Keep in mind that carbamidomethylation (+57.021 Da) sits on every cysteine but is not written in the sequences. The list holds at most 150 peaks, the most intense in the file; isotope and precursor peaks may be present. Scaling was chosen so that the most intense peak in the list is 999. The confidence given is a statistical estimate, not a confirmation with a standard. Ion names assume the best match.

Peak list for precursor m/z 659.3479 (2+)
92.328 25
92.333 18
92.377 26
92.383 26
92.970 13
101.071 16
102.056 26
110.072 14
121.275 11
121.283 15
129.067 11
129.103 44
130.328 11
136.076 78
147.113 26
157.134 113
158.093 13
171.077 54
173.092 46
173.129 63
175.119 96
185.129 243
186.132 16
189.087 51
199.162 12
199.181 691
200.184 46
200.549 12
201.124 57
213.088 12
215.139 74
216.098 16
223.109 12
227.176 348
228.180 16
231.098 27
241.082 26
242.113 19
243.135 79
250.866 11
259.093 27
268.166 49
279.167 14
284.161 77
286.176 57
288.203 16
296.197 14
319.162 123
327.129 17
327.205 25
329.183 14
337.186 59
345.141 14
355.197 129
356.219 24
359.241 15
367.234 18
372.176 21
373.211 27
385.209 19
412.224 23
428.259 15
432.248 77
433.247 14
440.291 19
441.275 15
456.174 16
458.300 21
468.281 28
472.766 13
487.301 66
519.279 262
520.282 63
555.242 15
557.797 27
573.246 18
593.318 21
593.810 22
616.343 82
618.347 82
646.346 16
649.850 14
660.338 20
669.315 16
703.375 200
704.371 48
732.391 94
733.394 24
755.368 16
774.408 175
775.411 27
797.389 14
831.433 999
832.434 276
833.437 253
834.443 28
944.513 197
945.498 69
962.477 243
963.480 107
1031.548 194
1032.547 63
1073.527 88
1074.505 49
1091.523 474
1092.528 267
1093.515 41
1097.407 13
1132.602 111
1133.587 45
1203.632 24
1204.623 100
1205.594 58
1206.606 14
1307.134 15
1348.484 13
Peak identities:
- 199.181: a2
- 1091.523: y10
- 227.176: b2
- 1092.528: y10+i
- 519.279: y5
- 962.477: y9
- 319.162: y3
- 963.480: y9+i
- 732.391: y7
- 618.347: y6
- 432.248: y4
- 520.282: y5+i
- 1074.505: y10-NH3
- 200.184: a2+i
- 129.103: y1-H2O
- 147.113: y1
- 102.056: imm E
- 733.394: y7+i
- 356.219: b3
- 372.176: LEE internal
- 327.129: ETN-H2O internal
- 228.180: b2+i
- 345.141: ETN internal
Match: ILEETNVSLGDK, 90%
Chemical formula: C56H96N14O22; Monoisotopic mass: 1316.6824 Da; Source protein: Transport and Golgi organization protein 1 homolog (Mia3, Q8BI84); Position in protein: 1298-1309; Organism: Mus musculus; Order taken from the database: E4-T5, G10-D11

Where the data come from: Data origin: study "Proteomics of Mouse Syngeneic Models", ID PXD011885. organism=Mus musculus. The peptides come from proteins digested with trypsin. Fragment spectra were generated by HCD and measured on Q Exactive.